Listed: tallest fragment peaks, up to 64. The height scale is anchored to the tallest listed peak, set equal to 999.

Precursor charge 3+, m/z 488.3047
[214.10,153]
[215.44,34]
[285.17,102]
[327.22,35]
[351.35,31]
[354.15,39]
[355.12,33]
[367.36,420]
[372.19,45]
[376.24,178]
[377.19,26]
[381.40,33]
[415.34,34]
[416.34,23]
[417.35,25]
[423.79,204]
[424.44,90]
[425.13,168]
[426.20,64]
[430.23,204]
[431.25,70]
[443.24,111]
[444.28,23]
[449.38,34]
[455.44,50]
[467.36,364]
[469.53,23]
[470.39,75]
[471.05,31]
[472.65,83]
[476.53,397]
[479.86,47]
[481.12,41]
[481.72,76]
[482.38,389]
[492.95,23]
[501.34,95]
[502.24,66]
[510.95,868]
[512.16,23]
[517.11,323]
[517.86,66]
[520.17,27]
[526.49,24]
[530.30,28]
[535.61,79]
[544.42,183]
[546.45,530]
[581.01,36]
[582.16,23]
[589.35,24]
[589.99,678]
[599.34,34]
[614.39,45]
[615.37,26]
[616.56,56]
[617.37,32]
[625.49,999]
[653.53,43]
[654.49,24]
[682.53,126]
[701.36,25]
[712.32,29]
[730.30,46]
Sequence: VNASASSLK[TMT6plex]K[TMT6plex] (prob. 99%)
Modifications: a TMT 6/10/11-plex tag on K9 and a TMT 6/10/11-plex tag on K10
Formula: C58[13C]8H117N15[15N]2O19
Share of listed intensity explained: 68%
Cleavages seen: 9 of 9
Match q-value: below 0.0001
Source protein: Fascin (FSCN1, Q16658)
Protein positions: 33-42
Organism: Homo sapiens
Precursor neutral mass: 1461.892 Da
Residues whose order the peaks leave open: none
Peak identities: 376.24 is y1; 367.36 is y2(2+); 423.79 is y3(2+); 467.36 is y4(2+); 510.95 is y5(2+); 546.45 is y6(2+); 589.99 is y7(2+); 625.49 is y8(2+); 682.53 is y9(2+); 214.10 is b2; 285.17 is b3; 372.19 is b4; 443.24 is b5; 530.30 is b6; 730.30 is b8; 544.42 is b9(2+); 425.13 is b5-H2O; 482.38 is precursor-H2O(3+); 377.19 is y1+i; 426.20 is b5-H2O+i; 444.28 is b5+i

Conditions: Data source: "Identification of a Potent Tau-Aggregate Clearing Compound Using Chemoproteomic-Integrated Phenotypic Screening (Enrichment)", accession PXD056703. Source organism: Homo sapiens. Experimental condition: strain: SH-SY5Y; material: cell lysate; extract: streptavidin enrichment of probe-labelled proteins. Proteins were proteolysed with trypsin. Acquisition: CID on Orbitrap Fusion Lumos. Fragment tolerance: 0.5 m/z.